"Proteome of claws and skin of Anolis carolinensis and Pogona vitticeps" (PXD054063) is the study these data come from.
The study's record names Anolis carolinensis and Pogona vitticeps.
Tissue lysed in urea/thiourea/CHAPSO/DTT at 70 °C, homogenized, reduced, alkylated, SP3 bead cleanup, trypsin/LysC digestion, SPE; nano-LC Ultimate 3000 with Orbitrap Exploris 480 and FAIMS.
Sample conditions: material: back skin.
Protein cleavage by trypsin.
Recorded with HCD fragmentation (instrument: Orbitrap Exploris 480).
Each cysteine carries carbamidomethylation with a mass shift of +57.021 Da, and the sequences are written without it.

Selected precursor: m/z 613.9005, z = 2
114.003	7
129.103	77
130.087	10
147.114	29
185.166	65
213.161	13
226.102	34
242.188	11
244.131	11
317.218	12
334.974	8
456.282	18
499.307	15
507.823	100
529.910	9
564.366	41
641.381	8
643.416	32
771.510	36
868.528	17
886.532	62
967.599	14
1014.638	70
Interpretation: VIKDKGAVVGIK, probability 0.99
Elemental formula: C56H103N15O15
Calculated mass: 1225.7758 Da
Matched intensity: 90%
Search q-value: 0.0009
Order taken from the database: G6-V9
Assignments:
147.114 → y1
317.218 → y3
643.416 → y7
771.510 → y8
886.532 → y9
1014.638 → y10
507.823 → y10++
564.366 → y11++
213.161 → b2
456.282 → b4
967.599 → b10
129.103 → y1-H2O
130.087 → y1-NH3
242.188 → y2-H2O
868.528 → y9-H2O
499.307 → y10-NH3++
185.166 → a2
244.131 → internal KD